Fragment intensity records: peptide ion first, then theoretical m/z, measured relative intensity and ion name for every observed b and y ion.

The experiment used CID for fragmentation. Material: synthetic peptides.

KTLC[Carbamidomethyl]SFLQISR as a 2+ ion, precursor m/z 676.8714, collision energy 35
- 230.150 : 37 b2
- 262.151 : 88 y2
- 343.234 : 42 b3
- 369.186 : 2 b6^2+
- 375.235 : 168 y3
- 382.227 : 1 y6^2+
- 425.728 : 7 b7^2+
- 425.743 : 7 y7^2+
- 489.758 : 6 b8^2+
- 503.265 : 307 b4
- 503.294 : 307 y4
- 505.758 : 56 y8^2+
- 546.299 : 19 b9^2+
- 562.300 : 43 y9^2+
- 589.816 : 17 b10^2+
- 590.297 : 54 b5
- 612.824 : 97 y10^2+
- 616.378 : 305 y5
- 737.365 : 60 b6
- 763.446 : 340 y6
- 850.449 : 847 b7
- 850.478 : 847 y7
- 978.508 : 111 b8
- 1010.509 : 802 y8
- 1091.592 : 125 b9
- 1123.593 : 841 y9
- 1178.624 : 93 b10
- 1224.641 : 999 y10

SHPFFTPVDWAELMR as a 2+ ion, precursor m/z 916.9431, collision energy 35
- 306.159 : 4 y2
- 322.151 : 6 b3
- 419.243 : 16 y3
- 457.232 : 2 b8^2+
- 469.219 : 22 b4
- 548.286 : 17 y4
- 558.779 : 16 y9^2+
- 609.303 : 4 y10^2+
- 616.288 : 68 b5
- 619.323 : 24 y5
- 643.304 : 2 b11^2+
- 682.837 : 6 y11^2+
- 707.825 : 1 b12^2+
- 717.336 : 76 b6
- 756.371 : 7 y12^2+
- 764.367 : 2 b13^2+
- 804.898 : 999 y13^2+
- 805.403 : 999 y6
- 814.388 : 2 b7
- 873.427 : 19 y14^2+
- 920.429 : 12 y7
- 1019.498 : 13 y8
- 1028.484 : 86 b9
- 1116.551 : 547 y9
- 1214.563 : 10 b10
- 1217.598 : 226 y10
- 1285.600 : 12 b11
- 1364.667 : 168 y11
- 1414.643 : 17 b12
- 1511.735 : 49 y12
- 1527.727 : 8 b13
- 1608.788 : 641 y13
- 1658.767 : 15 b14
- 1745.847 : 1 y14

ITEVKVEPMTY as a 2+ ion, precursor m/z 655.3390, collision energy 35
- 215.139 : 57 b2
- 283.129 : 225 y2
- 286.176 : 2 b5^2+
- 344.182 : 41 b3
- 400.232 : 3 b7^2+
- 414.169 : 11 y3
- 443.250 : 87 b4
- 483.752 : 1 y8^2+
- 511.222 : 920 y4
- 514.278 : 23 b9^2+
- 548.273 : 19 y9^2+
- 564.802 : 999 b10^2+
- 571.345 : 66 b5
- 598.797 : 46 y10^2+
- 640.265 : 99 y5
- 670.413 : 124 b6
- 739.333 : 54 y6
- 799.456 : 969 b7
- 867.428 : 153 y7
- 896.509 : 28 b8
- 966.496 : 114 y8
- 1027.549 : 365 b9
- 1095.539 : 241 y9
- 1128.597 : 139 b10
- 1196.587 : 28 y10

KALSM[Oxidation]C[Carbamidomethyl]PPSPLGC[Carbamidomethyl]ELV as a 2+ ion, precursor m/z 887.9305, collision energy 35
- 313.223 : 36 b3
- 360.213 : 13 y3
- 400.255 : 21 b4
- 451.217 : 6 b8^2+
- 520.244 : 34 y4
- 543.260 : 11 b10^2+
- 547.291 : 71 b5
- 577.265 : 51 y5
- 599.802 : 13 b11^2+
- 628.312 : 20 b12^2+
- 690.349 : 41 y6
- 707.321 : 646 b6
- 708.328 : 199 b13^2+
- 772.849 : 553 b14^2+
- 787.402 : 822 y7
- 804.374 : 72 b7
- 829.391 : 999 b15^2+
- 874.434 : 45 y8
- 901.427 : 24 b8
- 971.487 : 107 y9
- 988.459 : 903 b9
- 1068.539 : 769 y10
- 1085.512 : 15 b10
- 1198.596 : 442 b11
- 1228.570 : 106 y11
- 1255.617 : 100 b12
- 1375.605 : 28 y12
- 1415.648 : 77 b13
- 1462.637 : 112 y13
- 1544.691 : 21 b14
- 1575.722 : 15 y14
- 1646.759 : 3 y15
- 1657.775 : 2 b15

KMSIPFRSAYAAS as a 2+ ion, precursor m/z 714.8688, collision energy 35
- 248.124 : 5 y3
- 260.143 : 34 b2
- 347.175 : 13 b3
- 363.182 : 2 y7^2+
- 411.187 : 12 y4
- 460.259 : 125 b4
- 474.260 : 9 b8^2+
- 482.225 : 5 y5
- 485.243 : 7 y9^2+
- 509.779 : 15 b9^2+
- 541.785 : 6 y10^2+
- 557.312 : 15 b5
- 569.257 : 11 y6
- 585.301 : 4 y11^2+
- 591.310 : 82 b10^2+
- 626.829 : 369 b11^2+
- 650.821 : 22 y12^2+
- 662.348 : 999 b12^2+
- 704.380 : 7 b6
- 725.358 : 18 y7
- 860.481 : 22 b7
- 872.426 : 23 y8
- 947.513 : 11 b8
- 969.479 : 798 y9
- 1018.550 : 47 b9
- 1082.563 : 49 y10
- 1169.595 : 188 y11
- 1181.614 : 33 b10
- 1252.651 : 20 b11
- 1300.635 : 155 y12
- 1323.688 : 2 b12

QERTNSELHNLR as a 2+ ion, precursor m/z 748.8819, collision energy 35
- 258.108 : 12 b2
- 288.203 : 44 y2
- 391.219 : 1 y6^2+
- 402.246 : 96 y3
- 414.210 : 74 b3
- 423.191 : 2 b7^2+
- 434.735 : 13 y7^2+
- 491.757 : 21 y8^2+
- 515.257 : 28 b4
- 539.305 : 264 y4
- 542.281 : 25 y9^2+
- 548.263 : 104 b9^2+
- 605.284 : 283 b10^2+
- 620.331 : 999 y10^2+
- 629.300 : 59 b5
- 652.389 : 713 y5
- 661.826 : 207 b11^2+
- 684.853 : 104 y11^2+
- 716.332 : 284 b6
- 781.432 : 68 y6
- 845.375 : 480 b7
- 868.464 : 139 y7
- 958.459 : 206 b8
- 982.506 : 115 y8
- 1083.554 : 257 y9
- 1095.518 : 123 b9
- 1209.561 : 53 b10
- 1239.655 : 1 y10
- 1322.645 : 171 b11

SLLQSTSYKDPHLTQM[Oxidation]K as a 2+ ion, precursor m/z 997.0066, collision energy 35
- 294.148 : 8 y2
- 314.207 : 9 b3
- 422.207 : 8 y3
- 442.266 : 10 b4
- 493.242 : 4 y8^2+
- 523.254 : 51 y4
- 529.298 : 8 b5
- 557.290 : 3 y9^2+
- 562.285 : 4 b10^2+
- 610.812 : 6 b11^2+
- 630.346 : 10 b6
- 636.339 : 37 y5
- 679.341 : 10 b12^2+
- 682.337 : 19 y11^2+
- 717.378 : 15 b7
- 732.861 : 7 y12^2+
- 735.883 : 9 b13^2+
- 773.397 : 22 y6
- 776.377 : 24 y13^2+
- 786.407 : 7 b14^2+
- 840.406 : 49 y14^2+
- 850.436 : 36 b15^2+
- 870.450 : 748 y7
- 880.441 : 21 b8
- 896.949 : 69 y15^2+
- 923.954 : 70 b16^2+
- 953.491 : 58 y16^2+
- 985.477 : 60 y8
- 1008.536 : 12 b9
- 1113.572 : 60 y9
- 1123.563 : 999 b10
- 1220.616 : 4 b11
- 1276.635 : 39 y10
- 1357.675 : 60 b12
- 1363.667 : 40 y11
- 1464.715 : 32 y12
- 1470.759 : 101 b13
- 1551.747 : 26 y13
- 1571.806 : 38 b14
- 1679.806 : 5 y14
- 1699.865 : 30 b15

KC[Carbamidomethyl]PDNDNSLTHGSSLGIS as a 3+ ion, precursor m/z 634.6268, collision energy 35
- 219.134 : 12 y2
- 251.110 : 3 b4^2+
- 276.155 : 14 y3
- 308.131 : 1 b5^2+
- 379.196 : 1 y8^2+
- 386.186 : 3 b3
- 389.239 : 16 y4
- 422.666 : 6 b7^2+
- 466.182 : 10 b8^2+
- 476.271 : 11 y5
- 486.261 : 8 y10^2+
- 501.213 : 12 b4
- 522.724 : 16 b9^2+
- 563.304 : 15 y6
- 573.248 : 38 b10^2+
- 586.799 : 21 y12^2+
- 620.325 : 47 y7
- 641.778 : 4 b11^2+
- 644.312 : 2 y13^2+
- 670.288 : 14 b12^2+
- 701.334 : 8 y14^2+
- 713.804 : 29 b13^2+
- 730.282 : 13 b6
- 757.384 : 75 y8
- 758.847 : 31 y15^2+
- 813.862 : 260 b15^2+
- 842.373 : 999 b16^2+
- 858.432 : 9 y9
- 887.389 : 51 y17^2+
- 898.915 : 576 b17^2+
- 931.357 : 5 b8
- 971.516 : 2 y10
- 1044.442 : 2 b9
- 1058.548 : 3 y11
- 1145.489 : 1 b10
- 1172.591 : 1 y12

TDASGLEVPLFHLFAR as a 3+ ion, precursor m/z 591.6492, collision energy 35
- 175.119 : 1 y1
- 197.116 : 1 y3^2+
- 217.082 : 117 b2
- 246.156 : 3 y2
- 288.119 : 63 b3
- 322.187 : 9 y5^2+
- 375.151 : 42 b4
- 393.224 : 13 y3
- 395.722 : 20 y6^2+
- 432.173 : 18 b5
- 452.264 : 5 y7^2+
- 500.790 : 294 y8^2+
- 506.309 : 28 y4
- 545.257 : 76 b6
- 550.324 : 300 y9^2+
- 614.846 : 455 y10^2+
- 634.320 : 2 b12^2+
- 643.367 : 19 y5
- 671.388 : 246 y11^2+
- 674.299 : 39 b7
- 690.862 : 12 b13^2+
- 699.898 : 729 y12^2+
- 743.414 : 707 y13^2+
- 764.396 : 2 b14^2+
- 773.368 : 33 b8
- 778.933 : 999 y14^2+
- 790.436 : 15 y6
- 799.914 : 1 b15^2+
- 836.446 : 65 y15^2+
- 870.420 : 1 b9
- 903.520 : 4 y7
- 983.504 : 3 b10
- 1000.573 : 86 y8
- 1099.641 : 8 y9
- 1130.573 : 1 b11
- 1228.684 : 2 y10
- 1341.768 : 1 y11